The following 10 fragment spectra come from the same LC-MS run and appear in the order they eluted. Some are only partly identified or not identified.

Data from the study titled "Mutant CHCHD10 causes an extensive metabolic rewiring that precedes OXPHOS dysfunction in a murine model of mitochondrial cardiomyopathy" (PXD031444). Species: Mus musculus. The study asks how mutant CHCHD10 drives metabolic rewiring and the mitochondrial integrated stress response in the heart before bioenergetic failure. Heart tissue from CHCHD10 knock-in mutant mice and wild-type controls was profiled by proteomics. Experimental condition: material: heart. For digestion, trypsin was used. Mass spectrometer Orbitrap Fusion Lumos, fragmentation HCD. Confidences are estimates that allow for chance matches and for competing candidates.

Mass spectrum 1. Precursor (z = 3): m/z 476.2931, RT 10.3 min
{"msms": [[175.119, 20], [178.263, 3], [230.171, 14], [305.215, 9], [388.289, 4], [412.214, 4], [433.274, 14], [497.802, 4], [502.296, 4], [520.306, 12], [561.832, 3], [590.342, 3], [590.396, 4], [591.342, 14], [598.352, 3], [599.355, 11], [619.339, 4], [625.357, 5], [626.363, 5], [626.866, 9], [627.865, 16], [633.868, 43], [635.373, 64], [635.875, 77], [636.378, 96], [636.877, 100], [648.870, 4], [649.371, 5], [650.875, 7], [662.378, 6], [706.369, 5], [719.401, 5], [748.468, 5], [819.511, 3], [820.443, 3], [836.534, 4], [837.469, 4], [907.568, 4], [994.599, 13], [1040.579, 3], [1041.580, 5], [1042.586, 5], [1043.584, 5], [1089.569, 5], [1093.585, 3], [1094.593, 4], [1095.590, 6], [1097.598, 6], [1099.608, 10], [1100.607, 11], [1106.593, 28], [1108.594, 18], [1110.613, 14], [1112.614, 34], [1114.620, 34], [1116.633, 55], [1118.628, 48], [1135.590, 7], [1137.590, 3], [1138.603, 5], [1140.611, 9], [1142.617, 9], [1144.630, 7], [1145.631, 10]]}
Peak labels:
y1: 175.119
y5: 836.534
y6: 907.568
y7: 994.599
y7 2+: 497.802
b1: 433.274
b2: 520.306
b3: 591.342
b4: 662.378
b5: 719.401
b6: 820.443
y2-NH3: 590.396
y4-NH3: 748.468
b2-H2O: 502.296
intact tag: 305.215
Sequences that fit: {"(+304.21)-QSAAGTK(+304.21)R": "fairly high, 90%"}
Calculated mass: 1425.8549 Da
Backbone bonds with an ion: 7 of 7

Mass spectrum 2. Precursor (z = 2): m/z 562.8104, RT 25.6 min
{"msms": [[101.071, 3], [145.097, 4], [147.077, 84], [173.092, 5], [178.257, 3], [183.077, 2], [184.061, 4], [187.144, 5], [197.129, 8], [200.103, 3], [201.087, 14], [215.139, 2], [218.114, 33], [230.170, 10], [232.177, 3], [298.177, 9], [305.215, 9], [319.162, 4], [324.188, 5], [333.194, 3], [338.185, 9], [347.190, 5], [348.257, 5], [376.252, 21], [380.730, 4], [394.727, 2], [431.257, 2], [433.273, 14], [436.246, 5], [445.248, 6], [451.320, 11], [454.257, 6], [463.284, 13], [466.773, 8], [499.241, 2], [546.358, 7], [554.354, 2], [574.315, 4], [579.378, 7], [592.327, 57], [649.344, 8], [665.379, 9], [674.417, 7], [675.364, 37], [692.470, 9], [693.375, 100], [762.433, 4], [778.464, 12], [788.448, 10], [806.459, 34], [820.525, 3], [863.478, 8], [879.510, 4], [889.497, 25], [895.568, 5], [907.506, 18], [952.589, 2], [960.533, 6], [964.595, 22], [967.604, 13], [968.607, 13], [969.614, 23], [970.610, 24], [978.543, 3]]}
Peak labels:
y1: 147.077
y2: 218.114
y3: 319.162
b1: 376.252
b2: 463.284
b3: 592.327
b4: 693.375
b5: 806.459
b6: 907.506
b7: 978.543
y2-H2O: 200.103
y2-NH3: 201.087
b3-H2O: 574.315
b4-H2O: 675.364
b5-H2O: 788.448
b6-H2O: 889.497
b7-H2O: 960.533
a1: 348.257
a4: 665.379
a5: 778.464
a6: 879.510
internal TA-CO: 145.097
internal TA: 173.092
internal TL-CO: 187.144
internal TL-H2O: 197.129
internal TL: 215.139
immonium Q: 101.071
intact tag: 305.215
Sequences that fit: {"(+304.21)-ASETLTAQ": "high, 99%"}
Calculated mass: 1123.6046 Da
Backbone bonds with an ion: 7 of 7

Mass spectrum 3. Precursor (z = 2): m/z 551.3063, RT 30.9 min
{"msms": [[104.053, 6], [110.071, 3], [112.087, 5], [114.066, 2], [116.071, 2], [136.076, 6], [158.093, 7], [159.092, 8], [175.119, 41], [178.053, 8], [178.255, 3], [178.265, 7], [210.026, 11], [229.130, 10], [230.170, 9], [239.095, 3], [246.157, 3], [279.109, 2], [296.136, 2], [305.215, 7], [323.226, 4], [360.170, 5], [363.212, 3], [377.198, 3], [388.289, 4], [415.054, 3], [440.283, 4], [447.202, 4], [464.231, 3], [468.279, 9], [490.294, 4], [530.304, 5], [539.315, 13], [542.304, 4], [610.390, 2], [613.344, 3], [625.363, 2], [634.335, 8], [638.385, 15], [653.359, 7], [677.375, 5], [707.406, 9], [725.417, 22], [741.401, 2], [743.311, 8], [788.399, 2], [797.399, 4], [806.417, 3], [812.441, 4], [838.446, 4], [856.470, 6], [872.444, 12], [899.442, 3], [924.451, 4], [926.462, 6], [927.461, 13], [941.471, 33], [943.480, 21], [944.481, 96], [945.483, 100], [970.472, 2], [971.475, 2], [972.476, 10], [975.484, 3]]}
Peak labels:
y1: 175.119
y2: 246.157
y3: 377.198
y4: 464.231
y6: 634.335
b1: 468.279
b2: 539.315
b3: 638.385
b4: 725.417
y1-NH3: 158.093
y2-NH3: 229.130
y3-NH3: 360.170
y4-NH3: 447.202
b4-H2O: 707.406
b5-H2O: 838.446
a1: 440.283
a3: 610.390
precursor-H2O 2+: 542.304
immonium M: 104.053
immonium R-NH3: 112.087
immonium Y: 136.076
intact tag: 305.215
Sequences that fit: {"(+304.21)-YAVSMAR": "high, 99%"}
Calculated mass: 1100.5973 Da
Backbone bonds with an ion: 6 of 6

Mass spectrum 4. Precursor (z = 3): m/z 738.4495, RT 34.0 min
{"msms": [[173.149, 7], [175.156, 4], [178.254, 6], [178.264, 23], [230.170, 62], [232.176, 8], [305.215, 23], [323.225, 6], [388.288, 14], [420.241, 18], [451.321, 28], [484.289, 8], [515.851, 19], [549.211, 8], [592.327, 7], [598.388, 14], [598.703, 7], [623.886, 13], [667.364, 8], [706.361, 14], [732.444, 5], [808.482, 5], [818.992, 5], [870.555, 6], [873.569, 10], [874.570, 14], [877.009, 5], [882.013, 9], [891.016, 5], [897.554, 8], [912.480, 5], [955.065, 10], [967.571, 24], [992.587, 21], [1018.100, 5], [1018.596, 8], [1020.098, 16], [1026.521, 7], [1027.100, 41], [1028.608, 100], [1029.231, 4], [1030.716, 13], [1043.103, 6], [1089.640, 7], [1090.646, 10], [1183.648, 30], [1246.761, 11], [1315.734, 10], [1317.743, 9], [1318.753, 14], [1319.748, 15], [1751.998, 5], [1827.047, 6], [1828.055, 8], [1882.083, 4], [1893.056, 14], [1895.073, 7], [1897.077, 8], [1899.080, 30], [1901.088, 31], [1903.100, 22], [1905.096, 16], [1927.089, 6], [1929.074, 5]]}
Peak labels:
y1: 451.321
y2: 598.388
y3 2+: 515.851
y5: 1246.761
y5 2+: 623.886
y7 2+: 897.554
y7 3+: 598.703
b1: 420.241
b3: 967.571
b3 2+: 484.289
b5: 1183.648
b5 2+: 592.327
b6 2+: 808.482
b7 2+: 882.013
precursor-H2O 3+: 732.444
intact tag: 305.215
Sequences that fit: {"(+304.21)-DK(+304.21)DTDK(+304.21)FK(+304.21)": "high, 99%"}
Calculated mass: 2212.3210 Da
Backbone bonds with an ion: 5 of 7

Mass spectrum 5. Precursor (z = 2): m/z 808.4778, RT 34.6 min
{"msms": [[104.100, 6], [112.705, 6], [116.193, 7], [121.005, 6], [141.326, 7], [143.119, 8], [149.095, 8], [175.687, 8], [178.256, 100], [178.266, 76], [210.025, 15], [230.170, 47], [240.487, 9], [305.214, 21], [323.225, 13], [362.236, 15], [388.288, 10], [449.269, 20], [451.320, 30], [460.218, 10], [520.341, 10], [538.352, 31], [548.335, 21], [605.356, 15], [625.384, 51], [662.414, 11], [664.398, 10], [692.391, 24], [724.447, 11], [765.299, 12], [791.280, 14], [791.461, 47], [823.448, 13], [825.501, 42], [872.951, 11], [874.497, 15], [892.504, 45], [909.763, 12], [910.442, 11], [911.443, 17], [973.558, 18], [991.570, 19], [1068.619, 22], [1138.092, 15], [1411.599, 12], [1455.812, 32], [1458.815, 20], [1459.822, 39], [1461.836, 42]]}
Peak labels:
y1: 451.320
y2: 538.352
y3: 625.384
y4: 724.447
y5: 825.501
y8: 1068.619
b1: 362.236
b2: 449.269
b3: 548.335
b4: 605.356
b5: 692.391
b6: 791.461
b7: 892.504
b8: 991.570
b7-H2O: 874.497
b8-H2O: 973.558
a3: 520.341
a5: 664.398
intact tag: 305.214
Sequences that fit: {"(+304.21)-GSVGSVTVSSK(+304.21)": "high, 99%"}
Calculated mass: 1614.9438 Da
Backbone bonds with an ion: 10 of 10

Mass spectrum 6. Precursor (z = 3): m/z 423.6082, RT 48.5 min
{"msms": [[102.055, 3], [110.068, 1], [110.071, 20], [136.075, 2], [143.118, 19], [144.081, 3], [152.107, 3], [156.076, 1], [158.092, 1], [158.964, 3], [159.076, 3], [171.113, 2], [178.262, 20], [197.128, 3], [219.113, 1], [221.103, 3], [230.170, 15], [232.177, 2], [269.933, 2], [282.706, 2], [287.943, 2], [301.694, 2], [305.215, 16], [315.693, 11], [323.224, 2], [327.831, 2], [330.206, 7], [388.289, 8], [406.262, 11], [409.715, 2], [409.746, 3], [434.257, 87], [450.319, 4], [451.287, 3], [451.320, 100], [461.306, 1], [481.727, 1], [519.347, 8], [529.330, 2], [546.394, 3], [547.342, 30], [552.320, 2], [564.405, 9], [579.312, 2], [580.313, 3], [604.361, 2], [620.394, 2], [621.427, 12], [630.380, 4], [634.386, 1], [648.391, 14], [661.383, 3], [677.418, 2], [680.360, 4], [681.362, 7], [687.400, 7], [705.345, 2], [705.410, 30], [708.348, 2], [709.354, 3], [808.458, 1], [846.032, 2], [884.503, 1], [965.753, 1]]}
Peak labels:
y1: 451.320
y2: 564.405
y2 2+: 282.706
y3: 621.427
b5: 648.391
b6: 705.410
b7 2+: 409.746
y2-H2O: 546.394
b5-H2O: 630.380
b5-H2O 2+: 315.693
b6-H2O: 687.400
a6: 677.418
intact tag: 305.215
Sequences that fit: {"(+42.01)-PRVRPGIK(+304.21)": "low, 60%"}

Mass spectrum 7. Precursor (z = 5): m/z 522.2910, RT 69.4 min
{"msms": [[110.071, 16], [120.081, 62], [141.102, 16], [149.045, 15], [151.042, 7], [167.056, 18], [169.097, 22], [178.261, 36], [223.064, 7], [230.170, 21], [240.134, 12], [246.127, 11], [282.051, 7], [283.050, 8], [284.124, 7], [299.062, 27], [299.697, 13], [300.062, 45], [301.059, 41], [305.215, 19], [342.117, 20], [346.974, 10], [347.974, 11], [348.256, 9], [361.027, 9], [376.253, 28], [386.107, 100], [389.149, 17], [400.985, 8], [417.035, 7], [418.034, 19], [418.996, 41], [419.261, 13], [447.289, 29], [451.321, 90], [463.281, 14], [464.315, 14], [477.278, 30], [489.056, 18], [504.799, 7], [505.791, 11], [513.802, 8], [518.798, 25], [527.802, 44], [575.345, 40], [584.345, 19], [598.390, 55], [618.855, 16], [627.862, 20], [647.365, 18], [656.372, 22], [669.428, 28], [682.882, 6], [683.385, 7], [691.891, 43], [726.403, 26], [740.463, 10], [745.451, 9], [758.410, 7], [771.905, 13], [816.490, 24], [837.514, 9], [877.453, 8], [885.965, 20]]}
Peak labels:
y1: 451.321
y2: 598.390
y2 2+: 299.697
y3: 669.428
y4: 740.463
y5: 837.514
y5 2+: 419.261
b1: 376.253
b2: 447.289
b3: 575.345
b5: 745.451
b6: 816.490
b7 2+: 477.278
b8 2+: 527.802
b9 2+: 584.345
b10 2+: 627.862
b11 2+: 656.372
b12 2+: 691.891
b13 2+: 771.905
b15 2+: 885.965
b8-H2O 2+: 518.798
b10-H2O 2+: 618.855
b11-H2O 2+: 647.365
b12-H2O 2+: 682.882
b15-NH3 2+: 877.453
a1: 348.256
internal PA-CO: 141.102
internal PA: 169.097
internal PAA: 240.134
internal DPA: 284.124
internal C(+57.02)LD: 389.149
immonium H: 110.071
immonium F: 120.081
intact tag: 305.215
b12-H2O 2+ isotope: 683.385
Sequences that fit: {"(+304.21)-AAQIGAHTLSGAC(+57.02)LDPAAFK(+304.21)": "high, 99%"}
Calculated mass: 2606.4136 Da
Backbone bonds with an ion: 17 of 19

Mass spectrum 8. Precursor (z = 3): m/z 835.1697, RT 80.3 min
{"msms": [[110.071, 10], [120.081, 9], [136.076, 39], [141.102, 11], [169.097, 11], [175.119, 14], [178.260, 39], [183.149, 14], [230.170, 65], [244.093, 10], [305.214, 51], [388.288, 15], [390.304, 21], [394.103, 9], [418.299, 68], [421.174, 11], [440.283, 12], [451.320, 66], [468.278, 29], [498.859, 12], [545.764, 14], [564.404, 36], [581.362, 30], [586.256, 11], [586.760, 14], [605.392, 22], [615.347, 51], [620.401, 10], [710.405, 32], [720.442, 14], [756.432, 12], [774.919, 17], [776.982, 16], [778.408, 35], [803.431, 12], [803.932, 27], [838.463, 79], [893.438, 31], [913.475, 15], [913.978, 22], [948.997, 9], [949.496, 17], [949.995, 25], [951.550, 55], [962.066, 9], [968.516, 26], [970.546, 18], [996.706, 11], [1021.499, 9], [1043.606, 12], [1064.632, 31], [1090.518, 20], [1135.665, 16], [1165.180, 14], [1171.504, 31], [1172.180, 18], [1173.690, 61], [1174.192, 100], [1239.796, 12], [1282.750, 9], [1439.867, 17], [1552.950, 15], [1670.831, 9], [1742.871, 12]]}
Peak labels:
y1: 451.320
y2: 564.404
y3: 996.706
y3 2+: 498.859
y5: 1239.796
y5 2+: 620.401
y7: 1439.867
y7 2+: 720.442
y8: 1552.950
y8 2+: 776.982
y11 2+: 962.066
y12 2+: 1043.606
b1: 418.299
b2: 581.362
b3: 710.405
b4: 838.463
b5: 951.550
b6: 1064.632
b7: 1135.665
b11 2+: 970.546
a1: 390.304
internal YEQ: 421.174
immonium Y: 136.076
intact tag: 305.214
Sequences that fit: {"(+304.21)-LYEQILAENEK(+304.21)LK(+304.21)": "high, 99%"}
Calculated mass: 2502.4879 Da
Backbone bonds with an ion: 11 of 12

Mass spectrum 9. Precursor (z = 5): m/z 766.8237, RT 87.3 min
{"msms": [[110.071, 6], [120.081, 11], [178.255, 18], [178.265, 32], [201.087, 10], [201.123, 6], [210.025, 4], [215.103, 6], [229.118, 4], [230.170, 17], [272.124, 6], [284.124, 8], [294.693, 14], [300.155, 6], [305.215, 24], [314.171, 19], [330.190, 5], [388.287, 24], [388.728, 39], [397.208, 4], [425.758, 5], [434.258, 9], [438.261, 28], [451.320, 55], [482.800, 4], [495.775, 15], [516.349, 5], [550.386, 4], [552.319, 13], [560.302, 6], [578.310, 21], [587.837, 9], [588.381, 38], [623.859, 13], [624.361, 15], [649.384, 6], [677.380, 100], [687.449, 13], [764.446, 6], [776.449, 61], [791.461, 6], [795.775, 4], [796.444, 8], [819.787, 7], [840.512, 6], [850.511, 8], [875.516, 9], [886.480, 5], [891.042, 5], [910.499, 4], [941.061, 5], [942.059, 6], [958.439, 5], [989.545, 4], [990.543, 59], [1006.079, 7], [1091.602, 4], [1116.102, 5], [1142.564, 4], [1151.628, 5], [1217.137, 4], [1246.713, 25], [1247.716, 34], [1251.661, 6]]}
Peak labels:
y1: 451.320
y2: 588.381
y2 2+: 294.693
y3: 687.449
y4: 850.511
y4 2+: 425.758
y8: 1246.713
y8 2+: 623.859
y11 2+: 941.061
y16 3+: 795.775
b1: 434.258
b3: 578.310
b4: 677.380
b5: 776.449
b6: 875.516
b7: 990.543
b3-H2O: 560.302
a4: 649.384
internal AE: 201.087
internal DL-CO: 201.123
internal VD: 215.103
internal DL: 229.118
internal AAE: 272.124
internal PGE: 284.124
internal DLA: 300.155
internal VVD: 314.171
internal PGEL: 397.208
internal ETTK(+304.21): 764.446
immonium H: 110.071
immonium F: 120.081
intact tag: 305.215
y8 2+ isotope: 624.361
y8 isotope: 1247.716
Sequences that fit: {"(+304.21)-EGSVVVDLAAEAGGNFETTK(+304.21)PGELYVHK(+304.21)": "fairly high, 90%"}
Calculated mass: 3829.0720 Da
Backbone bonds with an ion: 13 of 27

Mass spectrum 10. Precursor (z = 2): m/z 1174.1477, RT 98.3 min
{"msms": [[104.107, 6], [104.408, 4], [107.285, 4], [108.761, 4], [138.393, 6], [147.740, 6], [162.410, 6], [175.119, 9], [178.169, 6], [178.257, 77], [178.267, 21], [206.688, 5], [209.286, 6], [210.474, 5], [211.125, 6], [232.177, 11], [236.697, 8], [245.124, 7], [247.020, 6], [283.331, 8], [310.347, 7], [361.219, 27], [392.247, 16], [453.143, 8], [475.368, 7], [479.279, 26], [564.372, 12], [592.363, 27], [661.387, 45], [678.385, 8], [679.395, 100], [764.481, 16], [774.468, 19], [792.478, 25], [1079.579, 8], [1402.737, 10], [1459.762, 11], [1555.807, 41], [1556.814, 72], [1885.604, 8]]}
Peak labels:
y1: 175.119
y3: 361.219
y14: 1555.807
b1: 392.247
b2: 479.279
b3: 592.363
b4: 679.395
b5: 792.478
y2-NH3: 245.124
b4-H2O: 661.387
b5-H2O: 774.468
a3: 564.372
a5: 764.481
y14 isotope: 1556.814
Sequences that fit: {"(+304.21)-SSISIPGPPETLQIFDVSR": "fairly high, 90%"}
Calculated mass: 2346.2756 Da
Backbone bonds with an ion: 7 of 18